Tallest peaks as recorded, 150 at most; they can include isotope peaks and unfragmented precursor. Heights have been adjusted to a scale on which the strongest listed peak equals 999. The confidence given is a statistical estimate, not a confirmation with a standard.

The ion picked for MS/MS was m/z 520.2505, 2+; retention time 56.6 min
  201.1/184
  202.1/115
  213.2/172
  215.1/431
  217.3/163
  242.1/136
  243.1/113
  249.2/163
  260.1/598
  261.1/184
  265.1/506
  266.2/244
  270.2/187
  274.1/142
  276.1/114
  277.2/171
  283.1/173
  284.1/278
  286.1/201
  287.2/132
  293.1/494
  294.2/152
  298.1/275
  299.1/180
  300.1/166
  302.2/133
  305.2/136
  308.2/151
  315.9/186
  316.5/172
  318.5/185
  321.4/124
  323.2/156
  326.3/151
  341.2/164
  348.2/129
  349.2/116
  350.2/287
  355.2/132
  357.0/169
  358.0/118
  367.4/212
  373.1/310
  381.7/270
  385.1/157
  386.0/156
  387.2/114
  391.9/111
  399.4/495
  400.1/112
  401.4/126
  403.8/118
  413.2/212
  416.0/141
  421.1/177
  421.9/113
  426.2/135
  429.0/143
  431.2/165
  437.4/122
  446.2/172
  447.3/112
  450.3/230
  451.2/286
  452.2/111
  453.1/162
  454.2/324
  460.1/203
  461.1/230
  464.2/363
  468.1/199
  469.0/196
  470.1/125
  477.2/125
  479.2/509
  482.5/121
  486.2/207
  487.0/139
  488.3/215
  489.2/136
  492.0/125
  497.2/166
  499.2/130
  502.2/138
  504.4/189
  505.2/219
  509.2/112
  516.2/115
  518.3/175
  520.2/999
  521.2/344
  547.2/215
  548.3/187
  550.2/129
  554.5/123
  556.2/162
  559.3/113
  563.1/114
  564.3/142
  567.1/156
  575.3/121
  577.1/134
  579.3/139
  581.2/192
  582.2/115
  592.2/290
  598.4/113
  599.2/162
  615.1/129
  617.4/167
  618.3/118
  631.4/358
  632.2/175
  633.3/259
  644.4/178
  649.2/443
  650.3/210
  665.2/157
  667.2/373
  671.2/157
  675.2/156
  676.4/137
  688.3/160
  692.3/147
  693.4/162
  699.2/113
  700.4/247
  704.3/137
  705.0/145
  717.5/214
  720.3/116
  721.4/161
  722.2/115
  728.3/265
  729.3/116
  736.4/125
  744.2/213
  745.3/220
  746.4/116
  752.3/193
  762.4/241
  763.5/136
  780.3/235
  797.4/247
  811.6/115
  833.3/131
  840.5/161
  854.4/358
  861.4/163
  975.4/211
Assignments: 260.1 -> y3 +AGL; 373.1 -> y4 +L; 293.1 -> b2 +YE; 350.2 -> b3 +G; 479.2 -> b4 +E; 667.2 -> b6 +ST; 780.3 -> b7 +L; 461.1 -> b4-H2O; 265.1 -> a2
Sequence: YEGESTLAGL - 95%
PTMs: none; Calculated monoisotopic mass: 1038.4870 Da; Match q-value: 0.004; Precursor neutral mass: 1038.486 Da; Cleavage: one end was not made by the enzyme; Residues the ladder does not order: Y1-E2, S5-T6, A8-L10

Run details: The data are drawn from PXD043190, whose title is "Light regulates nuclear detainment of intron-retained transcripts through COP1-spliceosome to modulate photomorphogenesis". The material is from Arabidopsis thaliana. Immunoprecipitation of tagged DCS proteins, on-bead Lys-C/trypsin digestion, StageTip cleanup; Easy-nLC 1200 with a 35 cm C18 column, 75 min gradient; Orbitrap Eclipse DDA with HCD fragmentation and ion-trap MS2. The digesting enzyme was trypsin. Method used for fragmentation: HCD. Expect fragment mass errors of up to 0.5 m/z.